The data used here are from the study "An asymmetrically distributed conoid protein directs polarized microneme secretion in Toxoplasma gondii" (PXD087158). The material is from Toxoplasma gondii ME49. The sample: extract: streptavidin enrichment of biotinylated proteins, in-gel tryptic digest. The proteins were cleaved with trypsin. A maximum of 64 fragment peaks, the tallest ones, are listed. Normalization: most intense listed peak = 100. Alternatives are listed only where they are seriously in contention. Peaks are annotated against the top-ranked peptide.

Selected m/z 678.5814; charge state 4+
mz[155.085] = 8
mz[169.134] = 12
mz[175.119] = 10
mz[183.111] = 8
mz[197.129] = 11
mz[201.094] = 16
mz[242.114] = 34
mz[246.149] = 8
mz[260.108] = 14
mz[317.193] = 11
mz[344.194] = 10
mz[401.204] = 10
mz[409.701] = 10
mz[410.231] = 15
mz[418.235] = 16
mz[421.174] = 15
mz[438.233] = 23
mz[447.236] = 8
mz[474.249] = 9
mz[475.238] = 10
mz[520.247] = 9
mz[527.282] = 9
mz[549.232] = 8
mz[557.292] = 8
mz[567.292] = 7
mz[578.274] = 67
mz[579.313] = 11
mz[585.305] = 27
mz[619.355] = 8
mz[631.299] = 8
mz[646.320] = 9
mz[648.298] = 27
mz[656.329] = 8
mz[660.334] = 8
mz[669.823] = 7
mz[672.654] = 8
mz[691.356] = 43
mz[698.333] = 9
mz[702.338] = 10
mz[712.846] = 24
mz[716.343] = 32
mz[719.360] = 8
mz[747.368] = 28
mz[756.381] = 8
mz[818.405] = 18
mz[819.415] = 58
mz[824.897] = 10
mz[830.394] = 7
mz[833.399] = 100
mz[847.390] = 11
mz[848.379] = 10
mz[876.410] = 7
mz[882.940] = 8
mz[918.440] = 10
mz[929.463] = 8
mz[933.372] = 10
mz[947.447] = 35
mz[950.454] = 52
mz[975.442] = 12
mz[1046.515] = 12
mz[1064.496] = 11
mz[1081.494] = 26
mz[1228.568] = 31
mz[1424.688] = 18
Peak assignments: y15++ at 833.399, y5 at 578.274, y7 at 819.415, y8 at 950.454, y6 at 691.356, b9 at 947.447, int PGS at 242.114, y10 at 1228.568, b7 at 747.368, b6 at 648.298, int PGSPVF at 585.305, y9 at 1081.494, y12++ at 712.846, int PGSPV at 438.233, b8 at 818.405, y12 at 1424.688, b4 at 421.174, int MQ at 260.108, b10 at 1046.515, int VP-CO at 169.134, int VP at 197.129, y3 at 317.193, int PVFM at 475.238, y1 at 175.119, y7-H2O++ at 401.204, int PVF at 344.194, b5 at 549.232, y16++ at 882.940
Ranking: {"GAYEQVVAEVPGSPVFMMQLC[+57.0215]TAAR": "firm"}
PTMs: carbamidomethylation on C21; Elemental formula: C118H187N31O36S3; Theoretical neutral mass: 2710.2917 Da; Matched intensity: 67%; Bond coverage: 16 of 24; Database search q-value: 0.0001; Protein: Acetyl-CoA carboxylase ACC1 (ACC1, S8FE00); Precursor neutral mass: 2710.296 Da